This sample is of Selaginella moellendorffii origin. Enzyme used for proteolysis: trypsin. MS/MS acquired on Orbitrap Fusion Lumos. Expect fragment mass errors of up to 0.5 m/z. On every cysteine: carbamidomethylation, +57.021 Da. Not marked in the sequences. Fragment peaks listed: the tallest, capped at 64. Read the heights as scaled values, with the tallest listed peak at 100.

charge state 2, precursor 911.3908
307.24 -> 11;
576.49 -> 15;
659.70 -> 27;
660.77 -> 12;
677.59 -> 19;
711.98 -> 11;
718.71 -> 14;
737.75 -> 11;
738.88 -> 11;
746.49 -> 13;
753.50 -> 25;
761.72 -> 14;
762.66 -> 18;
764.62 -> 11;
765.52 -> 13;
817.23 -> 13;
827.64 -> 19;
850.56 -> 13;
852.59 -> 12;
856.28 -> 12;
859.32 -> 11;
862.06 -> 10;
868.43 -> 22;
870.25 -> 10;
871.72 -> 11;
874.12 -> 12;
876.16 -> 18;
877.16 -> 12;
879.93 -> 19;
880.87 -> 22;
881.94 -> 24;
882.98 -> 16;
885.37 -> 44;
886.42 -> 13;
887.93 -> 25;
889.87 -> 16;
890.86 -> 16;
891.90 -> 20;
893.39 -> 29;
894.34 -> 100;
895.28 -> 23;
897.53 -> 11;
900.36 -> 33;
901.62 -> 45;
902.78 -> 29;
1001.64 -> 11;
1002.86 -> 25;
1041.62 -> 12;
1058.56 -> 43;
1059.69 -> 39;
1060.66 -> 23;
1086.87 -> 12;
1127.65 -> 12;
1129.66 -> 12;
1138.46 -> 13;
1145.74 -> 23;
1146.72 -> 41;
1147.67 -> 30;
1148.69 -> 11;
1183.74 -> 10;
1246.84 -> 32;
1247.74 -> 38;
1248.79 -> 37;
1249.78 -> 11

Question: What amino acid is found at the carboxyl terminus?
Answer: That is lysine (K).

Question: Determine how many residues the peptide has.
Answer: It contains 16 residues.

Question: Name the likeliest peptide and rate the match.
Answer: {"GIEYLTSGTM(ox)MEGECK": 0.85, "GIEYLTSGTMM(ox)EGECK": 0.10}
The fragments leave the site open.

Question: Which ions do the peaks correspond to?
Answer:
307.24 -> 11 [y2];
576.49 -> 15 [b5];
659.70 -> 27 [?];
660.77 -> 12 [?];
677.59 -> 19 [b6];
711.98 -> 11 [?];
718.71 -> 14 [?];
737.75 -> 11 [?];
738.88 -> 11 [?];
746.49 -> 13 [b7-H2O];
753.50 -> 25 [y6];
761.72 -> 14 [?];
762.66 -> 18 [?];
764.62 -> 11 [b7];
765.52 -> 13 [?];
817.23 -> 13 [?];
827.64 -> 19 [?];
850.56 -> 13 [?];
852.59 -> 12 [?];
856.28 -> 12 [?];
859.32 -> 11 [?];
862.06 -> 10 [?];
868.43 -> 22 [?];
870.25 -> 10 [?];
871.72 -> 11 [?];
874.12 -> 12 [?];
876.16 -> 18 [?];
877.16 -> 12 [?];
879.93 -> 19 [?];
880.87 -> 22 [?];
881.94 -> 24 [?];
882.98 -> 16 [?];
885.37 -> 44 [?];
886.42 -> 13 [?];
887.93 -> 25 [?];
889.87 -> 16 [?];
890.86 -> 16 [?];
891.90 -> 20 [?];
893.39 -> 29 [?];
894.34 -> 100 [?];
895.28 -> 23 [?];
897.53 -> 11 [?];
900.36 -> 33 [y7];
901.62 -> 45 [?];
902.78 -> 29 [?];
1001.64 -> 11 [y8];
1002.86 -> 25 [?];
1041.62 -> 12 [?];
1058.56 -> 43 [y9];
1059.69 -> 39 [?];
1060.66 -> 23 [?];
1086.87 -> 12 [?];
1127.65 -> 12 [y10-H2O];
1129.66 -> 12 [?];
1138.46 -> 13 [?];
1145.74 -> 23 [y10];
1146.72 -> 41 [?];
1147.67 -> 30 [?];
1148.69 -> 11 [?];
1183.74 -> 10 [?];
1246.84 -> 32 [y11];
1247.74 -> 38 [?];
1248.79 -> 37 [?];
1249.78 -> 11 [?]